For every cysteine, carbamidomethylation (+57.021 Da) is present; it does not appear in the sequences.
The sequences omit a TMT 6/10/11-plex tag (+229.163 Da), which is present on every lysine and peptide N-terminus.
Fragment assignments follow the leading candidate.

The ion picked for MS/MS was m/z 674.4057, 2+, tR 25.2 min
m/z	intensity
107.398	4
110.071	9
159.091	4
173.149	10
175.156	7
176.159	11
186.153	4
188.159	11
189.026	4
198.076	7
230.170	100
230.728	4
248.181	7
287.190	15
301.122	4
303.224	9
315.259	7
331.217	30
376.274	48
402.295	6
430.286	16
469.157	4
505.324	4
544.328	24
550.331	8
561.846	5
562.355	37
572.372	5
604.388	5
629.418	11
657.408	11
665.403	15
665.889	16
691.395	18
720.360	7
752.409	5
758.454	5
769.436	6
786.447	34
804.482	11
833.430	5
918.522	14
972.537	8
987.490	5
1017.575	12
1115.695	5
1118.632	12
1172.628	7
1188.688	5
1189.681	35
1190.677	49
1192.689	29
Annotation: 159.091 immonium W | 230.170 cleaved tag | 303.224 a1 | 331.217 b1 | 376.274 y1 | 402.295 a2 | 430.286 b2 | 544.328 b3 | 562.355 y2 | 629.418 a4 | 657.408 b4 | 665.403 prec-H2O^2 | 665.889 prec-NH3^2 | 691.395 y3 | 758.454 a5 | 769.436 b5-NH3 | 786.447 b5 | 804.482 y4 | 918.522 y5 | 972.537 b6
Call: TVNLEWK (0.99)
Modifications: only the fixed ones
Molecular formula: C57[13C]8H104N12[15N]2O16
Theoretical neutral mass: 1346.7964 Da
Error: +0.3 ppm
Intensity explained: 58%
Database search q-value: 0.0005
Observed mass: 1346.797 Da
Order not fixed by the main ion series: none

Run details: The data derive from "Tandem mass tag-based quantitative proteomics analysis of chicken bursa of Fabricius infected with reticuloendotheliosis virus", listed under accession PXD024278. organism=Gallus gallus. Recorded for this sample: strain: specific-pathogen-free chicken; material: bursa of Fabricius; fraction: 8. Protein cleavage by trypsin. The instrument was Q Exactive Plus, and the fragmentation method was HCD.